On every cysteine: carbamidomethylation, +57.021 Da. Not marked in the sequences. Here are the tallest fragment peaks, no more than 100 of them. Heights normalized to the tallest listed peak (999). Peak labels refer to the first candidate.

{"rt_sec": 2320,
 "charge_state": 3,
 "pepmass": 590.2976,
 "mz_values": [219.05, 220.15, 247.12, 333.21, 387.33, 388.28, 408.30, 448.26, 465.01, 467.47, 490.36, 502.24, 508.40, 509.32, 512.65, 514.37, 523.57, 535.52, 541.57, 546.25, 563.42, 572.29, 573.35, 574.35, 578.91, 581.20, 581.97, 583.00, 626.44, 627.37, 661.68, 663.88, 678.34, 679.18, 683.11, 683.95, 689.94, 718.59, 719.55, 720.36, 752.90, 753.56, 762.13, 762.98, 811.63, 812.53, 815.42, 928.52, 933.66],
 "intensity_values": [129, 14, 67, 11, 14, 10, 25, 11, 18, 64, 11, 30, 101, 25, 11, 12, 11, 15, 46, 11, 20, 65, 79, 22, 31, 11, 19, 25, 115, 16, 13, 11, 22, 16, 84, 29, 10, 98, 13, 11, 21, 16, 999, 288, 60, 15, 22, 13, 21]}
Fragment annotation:
| m/z | ion |
|---|---|
| 563.42 | y4 |
| 678.34 | y5 +D |
| 815.42 | y6 +H |
| 408.30 | y6++ |
| 583.00 | y9++ +HVL |
| 626.44 | y10++ +S |
| 683.11 | y11++ +L |
| 718.59 | y12++ +A |
| 762.13 | y13++ +S |
| 508.40 | y13+++ |
| 811.63 | y14++ +V |
| 541.57 | y14+++ |
| 247.12 | b2 +FV |
| 752.90 | y13-H2O++ |
| 219.05 | a2 |
Top hit: FVSALSHVLHDDLCR
Chance of being right: 99%
Modifications: only the fixed ones
Calculated monoisotopic mass: 1767.8726 Da
Mass error: -0.9 ppm
Backbone bonds with an ion: 9 of 14
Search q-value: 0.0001
From protein: Uncharacterized protein (Tb07.27E10.570, Q57ZG1)
Residues: 1599-1613
Order not fixed by the main ion series: H7-L9, D12-R15

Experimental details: The sample under study is from Trypanosoma brucei brucei TREU927. Sample details: strain: TREU927; material: affinity-purified mitoribosomal small subunit assembly intermediate. Enzymatic digestion was performed using trypsin. MS instrument: LTQ Orbitrap Elite. Fragments were measured at unit resolution, so match them within 0.5 m/z.